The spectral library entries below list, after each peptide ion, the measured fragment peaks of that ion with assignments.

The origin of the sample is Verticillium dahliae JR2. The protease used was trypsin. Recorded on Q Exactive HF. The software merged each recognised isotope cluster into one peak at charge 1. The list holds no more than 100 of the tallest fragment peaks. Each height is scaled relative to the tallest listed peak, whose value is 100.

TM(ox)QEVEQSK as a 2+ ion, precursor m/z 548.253
[214.053:100]
[157.097:67]
[234.143:41] "y2"
[224.331:37]
[830.379:36] "y7-NH3"
[249.089:36] "b2"
[151.062:33]
[491.242:31] "y4"
[454.914:24]
[362.204:24] "y3"
[719.347:23] "y6"
[91.664:21]
[360.925:20]
[999.327:20]
[96.197:19]
[133.595:19]
[115.759:19]
[147.214:17]
Match probability: 99%

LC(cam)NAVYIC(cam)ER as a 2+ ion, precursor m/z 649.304
[740.340:100] "y5"
[1024.489:99] "y8"
[839.410:60] "y6"
[274.122:50] "b2"
[131.118:47]
[910.446:37] "y7"
[175.119:31] "y1"
[577.277:26] "y4"
[346.118:22] "int C(cam)NA"
[129.103:18]
[464.193:17] "y3"
[459.203:17] "b4"
[388.164:16] "b3"
[857.489:16]
[257.096:16]
[246.157:16]
[246.128:15] "a2"
[275.082:14] "int C(cam)N"
[758.416:12]
[400.165:12]
[285.156:11] "int NAV"
[1099.613:10]
[133.043:8] "Imm-C(cam)"
[283.104:8]
[157.133:8]
[1007.467:8] "y8-NH3"
[1170.654:8]
[136.076:8] "Imm-Y"
[445.185:8] "int C(cam)NAV"
[513.252:8]
[632.348:7]
[447.170:7] "y3-NH3"
[186.088:7] "int NA"
[158.092:5] "y1-NH3"
[297.155:5]
[147.113:5]
[431.204:5] "a4"
[435.273:5]
[1195.493:5]
[631.367:5]
[200.139:5]
[277.155:5] "int YI"
[1184.510:5] "y9"
[304.161:4] "y2"
[249.126:4]
[1020.484:4]
[970.561:4]
[183.113:4]
[120.081:4]
[428.162:4]
[294.183:4]
[249.161:4] "int YI-CO"
[329.182:4]
[588.319:4]
[835.438:4]
[101.072:4]
[187.072:4]
[1167.499:4] "y9-NH3"
[400.258:3]
[687.380:3]
[204.135:3]
[110.072:3]
[159.093:3]
[244.094:3]
[102.056:3] "Imm-E"
[329.093:3]
[215.140:3]
[333.194:3]
[143.119:3] "int AV-CO"
[640.318:3]
[184.073:3]
[605.343:3]
[437.189:3] "int YIC(cam)"
[448.224:3]
[560.259:3]
[359.122:2]
[334.178:2] "int AVY"
[232.076:2]
[141.103:2]
[750.341:2]
[201.124:2]
[183.149:2]
[130.086:2]
[212.104:2]
[1053.595:2]
[723.317:2] "y5-NH3"
[199.072:1]
[243.134:1]
[199.108:1]
[171.113:1] "int AV"
[240.070:1]
[541.337:1]
[971.577:1]
[175.136:1]
[222.949:1]
[141.066:1]
[168.103:1]
[159.078:1]
[181.098:1]
[530.274:1]
Match probability: 99%

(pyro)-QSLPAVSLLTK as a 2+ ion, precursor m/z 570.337
[828.518:100] "y8"
[86.097:52] "Imm-L/I"
[561.361:43] "y5"
[660.429:37] "y6"
[731.467:36] "y7"
[169.097:31] "int PA"
[409.208:23] "b4"
[248.160:21] "y2"
[141.102:18] "int PA-CO"
[480.244:11] "b5"
[361.243:11] "y3"
[268.166:10] "int PAV"
[147.113:10] "y1"
[129.102:7] "y1-H2O"
[240.171:6]
[452.248:5] "a5"
[468.282:5] "int PAVSL"
[130.086:5] "y1-NH3"
[381.211:5] "a4"
[120.081:5]
[474.326:5] "y4"
[201.124:4] "int SL"
[282.180:4] "int LPA"
[450.271:4]
[84.081:4] "Imm-K-NH3"
[230.150:3] "y2-H2O"
[355.196:3] "int PAVS"
[314.205:3] "int SLL"
[581.367:3] "int PAVSLL"
[351.202:3]
[173.128:2] "int SL-CO"
[337.188:2]
[215.139:2] "int LT"
[284.160:1] "a3"
[294.144:1] "b3-H2O"
[343.233:1] "y3-H2O"
[136.075:1]
[409.153:1]
[440.284:1]
[83.966:1]
[84.045:1] "a1"
[266.149:1]
[828.349:1]
Match probability: 99%

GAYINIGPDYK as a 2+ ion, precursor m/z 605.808
[136.076:100] "Imm-Y"
[579.278:42] "y5"
[86.097:30] "Imm-L/I"
[806.403:30] "y7"
[292.129:28] "b3"
[310.176:24] "y2"
[249.160:15] "int YI-CO"
[260.143:14]
[522.256:13] "y4"
[919.486:13] "y8"
[692.362:13] "y6"
[699.347:10]
[868.440:9]
[120.081:9]
[129.102:8] "y1-H2O"
[228.134:7] "int IN"
[922.425:7]
[147.112:7] "y1"
[270.108:6] "int GPD"
[247.108:6]
[789.378:6] "y7-NH3"
[84.082:6] "Imm-K-NH3"
[143.118:5]
[405.176:5]
[169.097:5]
[215.140:5]
[559.344:5]
[101.072:5] "a2"
[867.444:5]
[130.086:5] "y1-NH3"
[110.072:5]
[391.198:4] "int YIN"
[229.118:4]
[129.066:4] "b2"
[200.140:4] "int IN-CO"
[175.087:4]
[175.119:4]
[213.087:4] "int PD"
[350.680:4]
[141.103:4]
[436.233:4]
[277.155:4] "int YI"
[84.045:3]
[502.229:3] "b5-NH3"
[561.267:3] "y5-H2O"
[349.209:3]
[243.134:3]
[197.129:3]
[433.172:3] "int GPDY"
[377.219:3]
[664.343:2]
[222.926:2]
[292.164:2] "y2-H2O"
[698.346:2]
[233.132:2]
[658.417:2]
[169.134:2]
[183.149:2]
[201.124:2]
[211.143:2]
[497.233:2]
[159.091:2]
[383.191:2] "int IGPD"
[579.180:2]
[243.109:1]
[91.055:1]
[425.201:1] "y3"
[389.145:1]
[435.745:1]
[442.276:1]
[245.076:1]
[579.382:1]
[1082.555:1] "y9"
[339.168:1]
[866.432:1]
[350.177:1]
[551.256:1]
[376.149:1] "int PDY"
[200.104:1]
[285.157:1] "int NIG"
[147.059:1]
[474.234:1]
[659.407:1]
[155.083:1] "int GP"
[183.077:1]
[102.055:1]
[360.189:1]
[349.678:1]
Match probability: 99%